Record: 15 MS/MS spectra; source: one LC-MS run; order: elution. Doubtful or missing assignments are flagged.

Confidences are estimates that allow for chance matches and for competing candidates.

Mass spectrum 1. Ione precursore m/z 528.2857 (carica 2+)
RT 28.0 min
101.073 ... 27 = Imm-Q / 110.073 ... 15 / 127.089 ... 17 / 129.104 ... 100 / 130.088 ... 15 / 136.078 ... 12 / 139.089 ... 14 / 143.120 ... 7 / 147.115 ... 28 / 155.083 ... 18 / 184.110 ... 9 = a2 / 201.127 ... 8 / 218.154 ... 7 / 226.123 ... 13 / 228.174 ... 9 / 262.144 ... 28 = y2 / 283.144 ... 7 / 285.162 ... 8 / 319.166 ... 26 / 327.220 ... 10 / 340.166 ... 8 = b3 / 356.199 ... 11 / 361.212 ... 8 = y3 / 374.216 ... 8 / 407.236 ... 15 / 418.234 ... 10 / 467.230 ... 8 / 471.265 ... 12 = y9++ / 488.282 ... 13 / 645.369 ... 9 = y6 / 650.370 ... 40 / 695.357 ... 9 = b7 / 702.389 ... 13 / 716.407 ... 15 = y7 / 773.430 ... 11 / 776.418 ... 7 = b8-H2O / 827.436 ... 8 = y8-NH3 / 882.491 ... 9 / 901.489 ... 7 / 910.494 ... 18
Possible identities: {"[Carbamidomethyl]-GPQAANVVKD": "leaning, 65%", "GPQAANVVK[Carbamidomethyl]D": "doubtful, 5%", "another sequence or form": "doubtful, 30%"}

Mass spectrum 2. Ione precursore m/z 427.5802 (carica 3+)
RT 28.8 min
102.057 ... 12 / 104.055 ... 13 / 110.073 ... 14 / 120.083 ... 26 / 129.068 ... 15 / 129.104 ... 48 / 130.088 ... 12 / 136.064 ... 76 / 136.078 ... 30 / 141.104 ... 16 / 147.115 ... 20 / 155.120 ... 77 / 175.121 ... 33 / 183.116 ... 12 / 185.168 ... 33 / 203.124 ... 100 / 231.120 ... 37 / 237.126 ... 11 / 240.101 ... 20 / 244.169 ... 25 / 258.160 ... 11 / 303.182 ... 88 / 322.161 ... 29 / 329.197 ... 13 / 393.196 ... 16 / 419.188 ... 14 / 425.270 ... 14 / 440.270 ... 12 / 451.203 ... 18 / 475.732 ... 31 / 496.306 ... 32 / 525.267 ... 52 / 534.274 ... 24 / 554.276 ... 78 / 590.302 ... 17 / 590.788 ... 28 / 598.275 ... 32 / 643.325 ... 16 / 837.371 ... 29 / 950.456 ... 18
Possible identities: unknown

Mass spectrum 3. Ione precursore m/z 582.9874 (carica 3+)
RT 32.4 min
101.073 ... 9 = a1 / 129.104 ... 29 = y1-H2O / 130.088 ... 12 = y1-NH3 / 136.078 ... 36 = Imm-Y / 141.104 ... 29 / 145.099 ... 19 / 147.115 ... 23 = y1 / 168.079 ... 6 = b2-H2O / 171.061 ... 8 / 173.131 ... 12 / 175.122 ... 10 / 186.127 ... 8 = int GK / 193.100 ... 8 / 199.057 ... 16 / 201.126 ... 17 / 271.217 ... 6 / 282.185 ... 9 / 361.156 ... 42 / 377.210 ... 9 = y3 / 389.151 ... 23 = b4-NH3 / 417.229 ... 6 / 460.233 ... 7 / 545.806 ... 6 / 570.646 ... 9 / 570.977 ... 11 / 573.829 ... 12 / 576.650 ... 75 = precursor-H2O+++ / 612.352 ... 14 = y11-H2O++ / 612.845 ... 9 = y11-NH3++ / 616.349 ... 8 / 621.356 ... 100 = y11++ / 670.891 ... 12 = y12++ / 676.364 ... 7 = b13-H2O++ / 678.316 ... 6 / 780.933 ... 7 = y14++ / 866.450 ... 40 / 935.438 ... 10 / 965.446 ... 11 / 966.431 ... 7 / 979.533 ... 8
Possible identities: {"QGGYVPTIRPGKDTEK selected as M+1": "fairly confident, 90%"}

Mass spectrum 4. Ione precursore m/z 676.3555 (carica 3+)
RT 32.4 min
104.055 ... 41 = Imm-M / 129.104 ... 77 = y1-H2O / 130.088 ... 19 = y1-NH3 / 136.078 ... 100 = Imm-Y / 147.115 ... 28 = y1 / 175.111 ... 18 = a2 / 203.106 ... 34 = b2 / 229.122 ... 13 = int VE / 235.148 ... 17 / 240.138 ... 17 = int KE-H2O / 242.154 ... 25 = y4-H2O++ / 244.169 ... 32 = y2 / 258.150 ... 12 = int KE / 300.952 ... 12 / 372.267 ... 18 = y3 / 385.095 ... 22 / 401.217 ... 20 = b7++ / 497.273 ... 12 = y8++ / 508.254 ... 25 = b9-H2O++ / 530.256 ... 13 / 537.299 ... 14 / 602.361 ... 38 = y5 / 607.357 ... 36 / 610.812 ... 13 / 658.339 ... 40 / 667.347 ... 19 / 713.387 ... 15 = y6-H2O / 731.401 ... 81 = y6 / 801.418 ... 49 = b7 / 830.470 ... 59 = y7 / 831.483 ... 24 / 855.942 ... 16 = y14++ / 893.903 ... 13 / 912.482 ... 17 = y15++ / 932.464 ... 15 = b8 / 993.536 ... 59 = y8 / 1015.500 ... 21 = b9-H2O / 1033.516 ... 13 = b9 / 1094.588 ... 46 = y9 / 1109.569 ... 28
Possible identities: {"TTIKENNMTYVETEKPK selected as M+1": "confident, 99%"}

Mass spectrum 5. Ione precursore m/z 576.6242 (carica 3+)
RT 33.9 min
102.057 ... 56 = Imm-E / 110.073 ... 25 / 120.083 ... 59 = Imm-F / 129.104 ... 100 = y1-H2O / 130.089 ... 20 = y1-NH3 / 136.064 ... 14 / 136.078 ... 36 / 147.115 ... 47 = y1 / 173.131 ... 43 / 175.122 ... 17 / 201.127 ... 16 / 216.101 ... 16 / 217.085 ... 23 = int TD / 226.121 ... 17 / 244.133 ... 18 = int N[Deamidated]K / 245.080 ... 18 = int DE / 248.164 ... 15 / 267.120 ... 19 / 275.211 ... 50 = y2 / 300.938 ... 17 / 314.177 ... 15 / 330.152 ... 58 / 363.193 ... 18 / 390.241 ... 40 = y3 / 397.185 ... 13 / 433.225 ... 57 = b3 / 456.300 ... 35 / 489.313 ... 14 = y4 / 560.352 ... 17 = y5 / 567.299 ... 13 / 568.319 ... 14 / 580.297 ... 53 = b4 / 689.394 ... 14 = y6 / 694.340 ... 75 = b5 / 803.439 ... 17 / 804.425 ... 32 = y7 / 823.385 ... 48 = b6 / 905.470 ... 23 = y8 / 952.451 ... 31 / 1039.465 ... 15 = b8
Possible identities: {"REFFNETDEAVN[Deamidated]KK": "confident, 99%"}

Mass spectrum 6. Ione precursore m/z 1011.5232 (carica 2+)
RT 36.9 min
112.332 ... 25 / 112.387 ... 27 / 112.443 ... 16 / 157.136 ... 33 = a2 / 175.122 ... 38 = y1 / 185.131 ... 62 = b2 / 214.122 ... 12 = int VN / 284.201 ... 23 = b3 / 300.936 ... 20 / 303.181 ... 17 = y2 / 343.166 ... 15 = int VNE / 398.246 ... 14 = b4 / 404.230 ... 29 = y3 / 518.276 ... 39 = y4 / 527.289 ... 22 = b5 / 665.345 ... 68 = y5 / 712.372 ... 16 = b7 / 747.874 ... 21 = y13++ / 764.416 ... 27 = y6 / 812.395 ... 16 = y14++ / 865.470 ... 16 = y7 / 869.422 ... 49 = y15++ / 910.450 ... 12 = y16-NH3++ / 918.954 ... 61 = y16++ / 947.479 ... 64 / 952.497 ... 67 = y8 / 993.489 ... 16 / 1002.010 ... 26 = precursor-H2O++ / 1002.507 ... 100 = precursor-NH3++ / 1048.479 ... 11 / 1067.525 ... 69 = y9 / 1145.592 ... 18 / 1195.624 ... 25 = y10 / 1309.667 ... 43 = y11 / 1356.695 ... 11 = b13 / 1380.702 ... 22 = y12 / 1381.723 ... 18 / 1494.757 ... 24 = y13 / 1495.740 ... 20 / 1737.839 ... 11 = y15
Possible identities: {"AIVNENANKDSTVFNTQR selected as M+1": "confident, 99%"}

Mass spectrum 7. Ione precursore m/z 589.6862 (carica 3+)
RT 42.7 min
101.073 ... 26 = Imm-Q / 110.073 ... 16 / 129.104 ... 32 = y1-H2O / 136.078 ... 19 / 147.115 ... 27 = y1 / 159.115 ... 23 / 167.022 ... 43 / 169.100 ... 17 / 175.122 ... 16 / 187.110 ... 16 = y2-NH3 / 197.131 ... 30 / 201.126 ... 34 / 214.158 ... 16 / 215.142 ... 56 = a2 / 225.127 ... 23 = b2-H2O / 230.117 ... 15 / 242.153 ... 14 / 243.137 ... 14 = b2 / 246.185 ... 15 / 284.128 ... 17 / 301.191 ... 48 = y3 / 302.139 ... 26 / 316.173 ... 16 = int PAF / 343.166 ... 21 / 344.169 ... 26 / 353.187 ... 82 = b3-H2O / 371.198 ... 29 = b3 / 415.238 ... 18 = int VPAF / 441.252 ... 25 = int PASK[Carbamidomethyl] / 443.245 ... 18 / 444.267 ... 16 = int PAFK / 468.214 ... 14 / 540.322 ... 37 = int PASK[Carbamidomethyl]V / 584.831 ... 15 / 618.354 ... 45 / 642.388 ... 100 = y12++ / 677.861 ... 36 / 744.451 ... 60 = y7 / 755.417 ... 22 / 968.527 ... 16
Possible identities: {"EIQIPASK[Carbamidomethyl]VPAFKPGK": "doubtful, 35%", "another sequence or form": "leaning, 65%"}

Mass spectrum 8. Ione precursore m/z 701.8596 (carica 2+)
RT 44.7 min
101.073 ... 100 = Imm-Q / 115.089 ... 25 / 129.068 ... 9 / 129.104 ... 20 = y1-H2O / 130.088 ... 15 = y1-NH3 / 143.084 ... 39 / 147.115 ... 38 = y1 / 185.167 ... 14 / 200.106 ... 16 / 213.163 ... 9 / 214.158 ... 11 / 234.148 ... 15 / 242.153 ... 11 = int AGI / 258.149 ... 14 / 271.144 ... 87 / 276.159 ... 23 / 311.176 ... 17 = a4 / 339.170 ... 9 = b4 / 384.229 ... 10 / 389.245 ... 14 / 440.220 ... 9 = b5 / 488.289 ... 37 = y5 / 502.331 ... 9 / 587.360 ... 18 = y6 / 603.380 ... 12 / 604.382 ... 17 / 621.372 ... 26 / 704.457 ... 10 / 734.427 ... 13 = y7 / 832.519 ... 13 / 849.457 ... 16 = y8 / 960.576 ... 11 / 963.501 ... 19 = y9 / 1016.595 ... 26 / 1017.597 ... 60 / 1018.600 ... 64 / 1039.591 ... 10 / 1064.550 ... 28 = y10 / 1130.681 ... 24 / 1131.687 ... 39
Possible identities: {"D[Dehydrated]AGITNDFVGGQVK": "fairly confident, 85%", "another sequence or form": "doubtful, 15%"}

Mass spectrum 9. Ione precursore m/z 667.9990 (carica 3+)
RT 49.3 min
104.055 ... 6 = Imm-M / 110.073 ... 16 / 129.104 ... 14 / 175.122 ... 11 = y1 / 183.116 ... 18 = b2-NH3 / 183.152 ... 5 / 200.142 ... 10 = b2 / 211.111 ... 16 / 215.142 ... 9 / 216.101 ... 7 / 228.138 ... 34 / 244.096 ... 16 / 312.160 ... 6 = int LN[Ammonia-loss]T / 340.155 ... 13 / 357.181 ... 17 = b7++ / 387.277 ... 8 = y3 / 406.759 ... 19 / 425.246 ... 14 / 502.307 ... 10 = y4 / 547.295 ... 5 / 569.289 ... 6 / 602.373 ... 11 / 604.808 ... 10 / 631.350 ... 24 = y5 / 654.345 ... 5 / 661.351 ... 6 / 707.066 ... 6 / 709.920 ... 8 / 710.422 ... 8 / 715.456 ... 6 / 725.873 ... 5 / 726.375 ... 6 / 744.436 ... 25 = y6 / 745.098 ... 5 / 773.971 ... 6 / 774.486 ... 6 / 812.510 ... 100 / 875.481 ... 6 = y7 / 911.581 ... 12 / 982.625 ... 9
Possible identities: {"KADLN[Ammonia-loss]TSNDNAMLEDVIR": "doubtful, 15%", "KADLNTSNDN[Ammonia-loss]AMLEDVIR": "doubtful, 10%", "KADLNTSN[Ammonia-loss]DNAMLEDVIR": "doubtful, 10%", "another sequence or form": "leaning, 65%"}

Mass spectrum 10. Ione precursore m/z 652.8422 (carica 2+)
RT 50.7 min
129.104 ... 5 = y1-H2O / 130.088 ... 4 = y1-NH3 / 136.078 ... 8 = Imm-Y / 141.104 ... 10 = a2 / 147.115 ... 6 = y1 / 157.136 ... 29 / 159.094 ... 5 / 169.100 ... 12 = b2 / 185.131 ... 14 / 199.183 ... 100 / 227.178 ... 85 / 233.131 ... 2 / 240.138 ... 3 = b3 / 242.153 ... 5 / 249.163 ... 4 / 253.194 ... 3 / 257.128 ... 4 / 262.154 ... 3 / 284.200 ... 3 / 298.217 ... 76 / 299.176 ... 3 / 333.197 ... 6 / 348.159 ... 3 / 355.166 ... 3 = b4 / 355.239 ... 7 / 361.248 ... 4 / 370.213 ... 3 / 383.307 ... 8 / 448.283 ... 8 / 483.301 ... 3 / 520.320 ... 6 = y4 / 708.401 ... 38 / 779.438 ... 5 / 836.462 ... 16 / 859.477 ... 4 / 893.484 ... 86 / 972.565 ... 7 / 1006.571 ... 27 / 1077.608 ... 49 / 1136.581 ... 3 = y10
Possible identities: {"[Delta:H(2)C(2)]-AAADELGMPLYK": "tentative, 40%", "another sequence or form": "tentative, 60%"}

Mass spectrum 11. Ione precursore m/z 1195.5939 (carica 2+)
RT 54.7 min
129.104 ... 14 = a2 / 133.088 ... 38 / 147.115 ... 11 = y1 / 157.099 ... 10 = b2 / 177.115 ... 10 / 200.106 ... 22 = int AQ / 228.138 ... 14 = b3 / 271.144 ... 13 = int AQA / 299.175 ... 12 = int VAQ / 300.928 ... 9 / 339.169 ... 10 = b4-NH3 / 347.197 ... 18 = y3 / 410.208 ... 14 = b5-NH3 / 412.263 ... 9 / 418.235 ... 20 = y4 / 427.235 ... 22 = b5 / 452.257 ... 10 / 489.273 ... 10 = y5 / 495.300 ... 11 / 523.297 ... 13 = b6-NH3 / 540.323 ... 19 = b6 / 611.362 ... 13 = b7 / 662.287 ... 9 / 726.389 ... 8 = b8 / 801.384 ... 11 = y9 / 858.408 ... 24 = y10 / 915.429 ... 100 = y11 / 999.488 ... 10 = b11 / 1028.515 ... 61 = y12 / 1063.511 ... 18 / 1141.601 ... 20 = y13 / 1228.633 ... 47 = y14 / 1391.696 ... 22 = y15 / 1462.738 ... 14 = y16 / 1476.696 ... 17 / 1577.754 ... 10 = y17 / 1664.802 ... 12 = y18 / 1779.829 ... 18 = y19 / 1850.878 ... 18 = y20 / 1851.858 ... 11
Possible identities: {"GVAQALADSDAYSIIGGGD[Dehydrated]SAAAAEK": "tentative, 50%", "GVAQALADSDAYSIIGGGDS[Dehydrated]AAAAEK": "tentative, 40%", "another sequence or form": "doubtful, 10%"}

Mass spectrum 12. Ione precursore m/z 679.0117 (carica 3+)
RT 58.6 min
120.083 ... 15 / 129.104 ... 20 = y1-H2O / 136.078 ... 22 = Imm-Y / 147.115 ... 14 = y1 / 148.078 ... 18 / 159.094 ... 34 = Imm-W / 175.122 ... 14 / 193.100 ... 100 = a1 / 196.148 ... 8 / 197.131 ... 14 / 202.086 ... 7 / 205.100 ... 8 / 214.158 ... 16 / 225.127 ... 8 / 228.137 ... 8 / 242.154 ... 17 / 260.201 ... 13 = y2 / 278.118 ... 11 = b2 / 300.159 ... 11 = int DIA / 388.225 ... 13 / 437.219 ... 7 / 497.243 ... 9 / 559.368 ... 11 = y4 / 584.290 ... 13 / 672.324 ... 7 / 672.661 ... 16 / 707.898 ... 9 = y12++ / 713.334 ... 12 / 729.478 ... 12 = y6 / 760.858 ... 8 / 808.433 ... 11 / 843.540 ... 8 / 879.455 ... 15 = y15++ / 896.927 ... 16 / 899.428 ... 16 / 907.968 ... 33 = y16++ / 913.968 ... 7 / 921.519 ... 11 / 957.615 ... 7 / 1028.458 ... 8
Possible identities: {"[Carbamidomethyl]-YGNNDDRADDIAVWLLK": "tentative, 40%", "another sequence or form": "tentative, 60%"}

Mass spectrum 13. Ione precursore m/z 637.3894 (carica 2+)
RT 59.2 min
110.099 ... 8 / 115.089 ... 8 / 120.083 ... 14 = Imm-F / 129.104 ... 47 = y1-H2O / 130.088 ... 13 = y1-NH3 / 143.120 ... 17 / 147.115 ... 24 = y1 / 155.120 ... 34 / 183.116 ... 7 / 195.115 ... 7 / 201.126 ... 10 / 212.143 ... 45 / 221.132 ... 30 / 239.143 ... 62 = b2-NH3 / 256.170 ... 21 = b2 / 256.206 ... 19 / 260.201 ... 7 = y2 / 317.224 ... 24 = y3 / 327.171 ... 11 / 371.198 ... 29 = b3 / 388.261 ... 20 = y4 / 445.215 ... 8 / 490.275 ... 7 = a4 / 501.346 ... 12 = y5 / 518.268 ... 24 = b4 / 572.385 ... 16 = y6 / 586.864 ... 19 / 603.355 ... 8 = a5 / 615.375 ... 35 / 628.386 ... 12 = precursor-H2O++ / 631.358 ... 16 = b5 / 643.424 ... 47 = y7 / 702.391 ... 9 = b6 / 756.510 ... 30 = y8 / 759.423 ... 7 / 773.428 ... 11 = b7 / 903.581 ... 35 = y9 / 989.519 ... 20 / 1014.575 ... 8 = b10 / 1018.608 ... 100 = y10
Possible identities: {"[Delta:H(2)C(2)]-TKDFIAALAGLK": "fairly confident, 85%", "another sequence or form": "doubtful, 15%"}

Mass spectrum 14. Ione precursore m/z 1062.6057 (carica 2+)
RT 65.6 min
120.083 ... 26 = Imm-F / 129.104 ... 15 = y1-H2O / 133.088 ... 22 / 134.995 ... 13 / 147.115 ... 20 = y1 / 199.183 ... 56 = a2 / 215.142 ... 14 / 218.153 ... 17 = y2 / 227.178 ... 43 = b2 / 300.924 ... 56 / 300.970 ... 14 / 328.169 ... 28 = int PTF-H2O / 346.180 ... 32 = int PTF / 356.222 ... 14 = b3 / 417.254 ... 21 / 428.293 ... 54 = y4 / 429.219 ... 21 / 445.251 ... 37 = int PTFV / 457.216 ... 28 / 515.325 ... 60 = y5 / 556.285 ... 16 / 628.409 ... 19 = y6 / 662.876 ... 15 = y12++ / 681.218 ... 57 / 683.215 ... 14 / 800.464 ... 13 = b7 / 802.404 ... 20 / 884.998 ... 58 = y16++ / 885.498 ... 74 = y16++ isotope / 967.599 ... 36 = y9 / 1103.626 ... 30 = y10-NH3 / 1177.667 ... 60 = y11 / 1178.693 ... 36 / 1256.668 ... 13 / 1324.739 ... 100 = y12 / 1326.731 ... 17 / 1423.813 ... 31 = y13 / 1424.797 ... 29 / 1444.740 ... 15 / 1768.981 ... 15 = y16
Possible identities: {"LIEPTFVFGH[Oxidation]PLEISPLAK": "leaning, 75%", "another sequence or form": "doubtful, 25%"}

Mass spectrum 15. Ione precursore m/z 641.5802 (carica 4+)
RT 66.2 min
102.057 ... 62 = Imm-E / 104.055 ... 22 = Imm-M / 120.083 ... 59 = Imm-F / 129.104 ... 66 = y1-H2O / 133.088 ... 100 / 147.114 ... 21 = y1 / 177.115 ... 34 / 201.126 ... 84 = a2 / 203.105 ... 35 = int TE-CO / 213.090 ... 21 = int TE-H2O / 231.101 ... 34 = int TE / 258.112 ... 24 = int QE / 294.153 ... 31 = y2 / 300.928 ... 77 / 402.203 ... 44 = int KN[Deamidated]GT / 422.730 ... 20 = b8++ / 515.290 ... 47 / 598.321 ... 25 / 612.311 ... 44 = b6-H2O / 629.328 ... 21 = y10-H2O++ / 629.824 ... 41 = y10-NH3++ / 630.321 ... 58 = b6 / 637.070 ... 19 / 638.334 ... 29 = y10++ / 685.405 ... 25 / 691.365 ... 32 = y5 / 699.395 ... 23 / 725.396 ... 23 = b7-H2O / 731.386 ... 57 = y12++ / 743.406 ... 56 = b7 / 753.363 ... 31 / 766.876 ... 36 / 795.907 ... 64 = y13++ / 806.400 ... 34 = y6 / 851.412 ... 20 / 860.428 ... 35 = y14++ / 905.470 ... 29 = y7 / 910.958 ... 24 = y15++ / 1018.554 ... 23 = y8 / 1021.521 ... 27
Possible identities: {"DLKN[Deamidated]GTLTEESVQEIVDHFIM[Oxidation]K": "fairly confident, 90%"}

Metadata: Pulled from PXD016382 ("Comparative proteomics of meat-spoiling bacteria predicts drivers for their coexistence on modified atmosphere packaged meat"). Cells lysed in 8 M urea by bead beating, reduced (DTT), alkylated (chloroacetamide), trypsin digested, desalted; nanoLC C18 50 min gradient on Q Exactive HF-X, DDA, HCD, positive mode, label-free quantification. Sample details: material: bacterial cells; medium: meat simulation medium; time: exponential growth phase. The protein sample was treated with trypsin for digestion. How were the spectra acquired? On Q Exactive HF-X, using HCD.